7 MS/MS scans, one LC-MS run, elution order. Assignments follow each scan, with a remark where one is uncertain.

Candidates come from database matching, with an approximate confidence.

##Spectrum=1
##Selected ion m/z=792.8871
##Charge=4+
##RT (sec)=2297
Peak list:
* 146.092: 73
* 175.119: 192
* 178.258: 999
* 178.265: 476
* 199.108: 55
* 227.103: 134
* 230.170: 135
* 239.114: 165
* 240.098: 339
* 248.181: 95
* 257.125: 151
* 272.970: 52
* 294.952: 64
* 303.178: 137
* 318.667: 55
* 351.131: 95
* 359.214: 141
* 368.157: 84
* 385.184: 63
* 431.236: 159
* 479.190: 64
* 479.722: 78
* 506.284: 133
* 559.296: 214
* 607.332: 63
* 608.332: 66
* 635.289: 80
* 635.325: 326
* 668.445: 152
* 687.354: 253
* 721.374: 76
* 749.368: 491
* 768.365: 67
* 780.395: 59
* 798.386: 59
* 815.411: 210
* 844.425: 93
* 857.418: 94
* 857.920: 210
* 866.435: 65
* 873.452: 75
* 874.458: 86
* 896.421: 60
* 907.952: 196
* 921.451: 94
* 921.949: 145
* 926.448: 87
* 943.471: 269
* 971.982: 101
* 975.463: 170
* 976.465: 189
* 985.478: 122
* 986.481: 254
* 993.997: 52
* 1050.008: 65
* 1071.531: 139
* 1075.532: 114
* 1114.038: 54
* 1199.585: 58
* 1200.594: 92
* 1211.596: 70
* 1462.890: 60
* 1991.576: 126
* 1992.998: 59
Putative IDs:
#1 (tmt)-EFENPEVPREEQQQQQQQQQQQR [0.99]
Fragment ions:
749.368,b4
635.325,b3
943.471,y7
687.354,y5
559.296,y4
815.411,y6
175.119,y1
976.465,b14-H2O++
975.463,b6
431.236,y3
921.949,b13++ M+1
359.214,b1
1071.531,y8
303.178,y2
230.170,intact tag
506.284,b2
985.478,b14++
857.418,b12++
921.451,b13++
926.448,y7-NH3
721.374,a4
768.365,internal PREEQQ
607.332,a3
385.184,internal QQQ
798.386,y6-NH3
1199.585,y9

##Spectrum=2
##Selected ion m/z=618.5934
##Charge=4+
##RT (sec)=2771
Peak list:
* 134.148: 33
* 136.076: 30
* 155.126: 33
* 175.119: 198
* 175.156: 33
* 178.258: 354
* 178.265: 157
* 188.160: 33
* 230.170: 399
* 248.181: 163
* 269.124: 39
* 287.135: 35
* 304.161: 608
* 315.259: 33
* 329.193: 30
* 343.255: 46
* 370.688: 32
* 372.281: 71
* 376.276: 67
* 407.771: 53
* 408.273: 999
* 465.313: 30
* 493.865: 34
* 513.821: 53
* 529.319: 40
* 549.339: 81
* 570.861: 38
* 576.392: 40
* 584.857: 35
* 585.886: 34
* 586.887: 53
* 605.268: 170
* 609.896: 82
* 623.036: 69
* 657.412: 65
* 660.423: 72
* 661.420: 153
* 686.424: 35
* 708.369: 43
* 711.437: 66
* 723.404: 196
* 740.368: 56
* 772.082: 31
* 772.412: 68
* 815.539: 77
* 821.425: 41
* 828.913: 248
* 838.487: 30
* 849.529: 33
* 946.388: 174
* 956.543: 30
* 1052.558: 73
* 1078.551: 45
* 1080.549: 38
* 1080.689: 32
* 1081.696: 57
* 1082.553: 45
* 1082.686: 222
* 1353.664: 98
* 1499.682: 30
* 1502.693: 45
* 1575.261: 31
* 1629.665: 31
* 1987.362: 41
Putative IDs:
#1 (tmt)-IK(tmt)DPNAAK(tmt)PEDWDER [0.99]
Fragment ions:
408.273,b3++
304.161,y2
230.170,intact tag
828.913,y12++
175.119,y1
723.404,b13+++
946.388,y7
605.268,y4
549.339,b6++
815.539,b3
623.036,b11+++
711.437,internal PNAAK(tmt)
513.821,b5++
343.255,b1
287.135,y2-NH3
584.857,b7++
315.259,a1

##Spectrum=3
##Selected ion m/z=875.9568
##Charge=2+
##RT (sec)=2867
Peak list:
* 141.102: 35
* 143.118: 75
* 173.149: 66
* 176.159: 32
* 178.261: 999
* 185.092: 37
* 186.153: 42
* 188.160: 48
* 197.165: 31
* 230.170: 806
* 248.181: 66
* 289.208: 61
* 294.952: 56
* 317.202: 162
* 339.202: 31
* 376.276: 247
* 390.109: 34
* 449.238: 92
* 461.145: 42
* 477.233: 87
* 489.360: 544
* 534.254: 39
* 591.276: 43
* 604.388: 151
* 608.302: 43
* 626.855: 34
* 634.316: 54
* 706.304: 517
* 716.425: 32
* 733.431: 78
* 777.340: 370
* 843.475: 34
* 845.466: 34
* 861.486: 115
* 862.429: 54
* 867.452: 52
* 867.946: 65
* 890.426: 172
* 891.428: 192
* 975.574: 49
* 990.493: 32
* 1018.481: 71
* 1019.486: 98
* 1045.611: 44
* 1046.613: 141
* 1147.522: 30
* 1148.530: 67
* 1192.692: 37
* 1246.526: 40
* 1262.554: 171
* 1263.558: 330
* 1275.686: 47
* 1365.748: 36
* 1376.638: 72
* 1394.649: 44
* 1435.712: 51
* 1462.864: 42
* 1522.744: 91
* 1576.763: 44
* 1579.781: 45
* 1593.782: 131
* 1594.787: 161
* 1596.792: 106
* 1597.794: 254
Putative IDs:
#1 (tmt)-SC(cam)GGDAIQEDLK(tmt) [0.99]
Fragment ions:
230.170,intact tag
489.360,y2
706.304,b5
777.340,b6
376.276,y1
891.428,b7 M+1
890.426,b7
1262.554,b10
317.202,b1
604.388,y3
861.486,y5
449.238,a2
477.233,b2
733.431,y4
1018.481,b8
867.946,precursor-NH3++ M+1
289.208,a1
862.429,a7
867.452,precursor-NH3++
1045.611,y7
591.276,b4
534.254,b3
390.109,internal C(cam)GGD
843.475,y5-H2O
990.493,a8
1147.522,b9

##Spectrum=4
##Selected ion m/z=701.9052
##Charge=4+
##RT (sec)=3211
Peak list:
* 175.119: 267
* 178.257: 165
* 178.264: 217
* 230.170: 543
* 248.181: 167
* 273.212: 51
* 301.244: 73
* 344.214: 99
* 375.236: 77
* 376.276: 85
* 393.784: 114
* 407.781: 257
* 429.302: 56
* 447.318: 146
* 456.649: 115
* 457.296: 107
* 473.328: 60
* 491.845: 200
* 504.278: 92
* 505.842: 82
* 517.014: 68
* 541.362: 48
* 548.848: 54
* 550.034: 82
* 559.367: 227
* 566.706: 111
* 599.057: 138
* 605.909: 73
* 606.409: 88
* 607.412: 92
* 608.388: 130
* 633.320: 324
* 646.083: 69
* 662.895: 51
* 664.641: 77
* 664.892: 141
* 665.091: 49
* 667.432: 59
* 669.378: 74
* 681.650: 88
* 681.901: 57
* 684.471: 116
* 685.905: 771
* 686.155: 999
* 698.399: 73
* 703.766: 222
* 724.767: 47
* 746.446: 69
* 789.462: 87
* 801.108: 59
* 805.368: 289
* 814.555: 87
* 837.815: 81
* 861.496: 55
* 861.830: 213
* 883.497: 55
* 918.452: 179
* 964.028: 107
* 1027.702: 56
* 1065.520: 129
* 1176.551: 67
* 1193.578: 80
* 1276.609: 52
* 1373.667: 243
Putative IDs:
#1 (tmt)-NLK(tmt)PVK(tmt)PM(ox)QFLGDEETVR [0.99]
Fragment ions:
686.155,precursor-CH4SO++++ M+1
685.905,precursor-CH4SO++++
230.170,intact tag
633.320,y5
805.368,y7
175.119,y1
407.781,b3++
1373.667,y12-CH4SO
918.452,y8
1065.520,y9
684.471,b6++
456.649,b6+++
457.296,b2
344.214,b1
504.278,y4
814.555,b3
505.842,b5++
1193.578,y10
375.236,y3
1176.551,y10-NH3
429.302,a2
1276.609,y11-CH4SO
724.767,b13+++

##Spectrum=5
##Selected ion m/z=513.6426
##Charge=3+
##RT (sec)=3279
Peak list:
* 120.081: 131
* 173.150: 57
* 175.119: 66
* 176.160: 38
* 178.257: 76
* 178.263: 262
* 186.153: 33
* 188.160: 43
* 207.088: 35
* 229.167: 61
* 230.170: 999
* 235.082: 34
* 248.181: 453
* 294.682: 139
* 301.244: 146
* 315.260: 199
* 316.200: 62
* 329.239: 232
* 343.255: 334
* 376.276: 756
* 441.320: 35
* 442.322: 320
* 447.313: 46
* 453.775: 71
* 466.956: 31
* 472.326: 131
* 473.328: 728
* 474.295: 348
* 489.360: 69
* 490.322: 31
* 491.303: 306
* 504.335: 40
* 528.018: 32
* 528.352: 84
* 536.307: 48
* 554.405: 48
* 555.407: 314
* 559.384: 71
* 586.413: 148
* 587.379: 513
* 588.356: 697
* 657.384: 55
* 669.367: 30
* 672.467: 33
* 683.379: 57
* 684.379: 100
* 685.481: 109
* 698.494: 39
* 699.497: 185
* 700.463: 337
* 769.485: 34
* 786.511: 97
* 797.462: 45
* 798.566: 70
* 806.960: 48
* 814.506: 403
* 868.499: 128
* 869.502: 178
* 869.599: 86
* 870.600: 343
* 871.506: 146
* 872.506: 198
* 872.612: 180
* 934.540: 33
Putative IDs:
#1 (tmt)-IMLLNHPDK(tmt) [0.80]
#2 (tmt)-IMILNHPDK(tmt) [0.15]
The sequence fits with Ile and with Leu.
Fragment ions for the first candidate:
230.170,intact tag
376.276,y1
588.356,y3
587.379,b3
814.506,b5
474.295,b2
700.463,b4
343.255,b1
491.303,y2
315.260,a1
294.682,y3++
786.511,a5
559.384,a3
672.467,a4
934.540,b6-NH3

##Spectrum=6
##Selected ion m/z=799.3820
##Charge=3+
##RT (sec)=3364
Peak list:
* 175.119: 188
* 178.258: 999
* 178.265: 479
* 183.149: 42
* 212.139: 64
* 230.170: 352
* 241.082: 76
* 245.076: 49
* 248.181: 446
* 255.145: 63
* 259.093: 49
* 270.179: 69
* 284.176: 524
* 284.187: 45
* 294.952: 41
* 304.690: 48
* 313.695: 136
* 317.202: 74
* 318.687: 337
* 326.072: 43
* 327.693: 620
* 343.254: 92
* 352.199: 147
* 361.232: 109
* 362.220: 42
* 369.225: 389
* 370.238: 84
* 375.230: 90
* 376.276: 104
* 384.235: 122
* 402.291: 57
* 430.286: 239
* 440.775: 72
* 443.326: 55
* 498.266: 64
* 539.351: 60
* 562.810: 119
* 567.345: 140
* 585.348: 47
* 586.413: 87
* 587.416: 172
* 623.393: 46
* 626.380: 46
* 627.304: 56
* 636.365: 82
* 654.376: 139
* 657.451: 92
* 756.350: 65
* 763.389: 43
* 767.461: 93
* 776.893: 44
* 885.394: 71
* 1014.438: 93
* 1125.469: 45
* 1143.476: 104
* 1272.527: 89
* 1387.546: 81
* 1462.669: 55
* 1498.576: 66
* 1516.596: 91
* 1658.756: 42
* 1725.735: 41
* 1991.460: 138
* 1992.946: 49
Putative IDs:
#1 (tmt)-SIHSLLEDEEEEEEEPPR [0.99]
Fragment ions:
327.693,b4++
284.176,b3++
369.225,y3
230.170,intact tag
318.687,b4-H2O++
430.286,b2
175.119,y1
352.199,y3-NH3
567.345,b3
654.376,b4
384.235,b5++
562.810,b8++
1143.476,y9
767.461,b5
1014.438,y8
1516.596,y12
375.230,b5-H2O++
1272.527,y10
636.365,b4-H2O
1387.546,y11
241.082,internal EE-H2O
317.202,b1
440.775,b6++
885.394,y7
1498.576,y12-H2O
756.350,y6
498.266,y4
255.145,y2-NH3
539.351,a3
402.291,a2
627.304,y5
245.076,internal ED
259.093,internal EE
626.380,a4
1125.469,y9-H2O
1725.735,y14-NH3

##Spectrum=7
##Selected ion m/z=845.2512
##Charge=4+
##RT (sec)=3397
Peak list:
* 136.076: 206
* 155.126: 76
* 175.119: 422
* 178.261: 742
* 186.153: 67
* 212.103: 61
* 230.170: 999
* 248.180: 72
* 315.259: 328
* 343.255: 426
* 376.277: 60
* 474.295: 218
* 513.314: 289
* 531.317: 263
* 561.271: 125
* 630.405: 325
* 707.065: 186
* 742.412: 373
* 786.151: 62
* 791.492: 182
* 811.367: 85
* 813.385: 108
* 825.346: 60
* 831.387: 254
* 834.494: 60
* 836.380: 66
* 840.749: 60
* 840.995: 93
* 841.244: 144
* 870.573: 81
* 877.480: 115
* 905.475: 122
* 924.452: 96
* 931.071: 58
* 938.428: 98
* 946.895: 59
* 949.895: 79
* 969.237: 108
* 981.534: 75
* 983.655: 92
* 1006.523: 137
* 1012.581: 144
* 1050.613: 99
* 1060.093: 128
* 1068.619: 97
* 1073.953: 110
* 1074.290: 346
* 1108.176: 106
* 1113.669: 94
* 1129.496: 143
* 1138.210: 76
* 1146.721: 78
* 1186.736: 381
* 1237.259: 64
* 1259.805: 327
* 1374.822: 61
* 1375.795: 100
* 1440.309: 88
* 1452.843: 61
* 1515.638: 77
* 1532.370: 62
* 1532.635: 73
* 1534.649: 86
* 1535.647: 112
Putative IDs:
#1 (tmt)-IMGPNYTPGK(tmt)K(tmt)EDLYLK(tmt)PIQR [0.99]
Fragment ions:
230.170,intact tag
343.255,b1
175.119,y1
1186.736,y14++
742.412,b5
315.259,a1
1259.805,y8
630.405,y8++
513.314,y4
531.317,b3
474.295,b2
136.076,imm Y
707.065,b13+++
791.492,y14+++
841.244,precursor-NH3++++ M+1
1012.581,y20+++
1006.523,b7
1060.093,b13++
905.475,b6
877.480,a6
1068.619,b20+++
1113.669,internal PGK(tmt)K(tmt)ED
840.995,precursor-NH3++++
983.655,y6
870.573,y5
949.895,y18+++
1146.721,y7
1138.210,y13++
1237.259,y15++
1374.822,y9
1452.843,y19++
212.103,internal PN
840.749,precursor-H2O++++
931.071,y11++

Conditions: The sample originates from Cricetulus griseus. Sample conditions: tmt channels: CHO-K1-IgG cells, CHL-YN-IgG cells, lung tissue (triplicates); fraction: 23. The proteins underwent trypsin digestion. The measurements used Orbitrap Fusion Lumos as the mass spectrometer and HCD for fragmentation.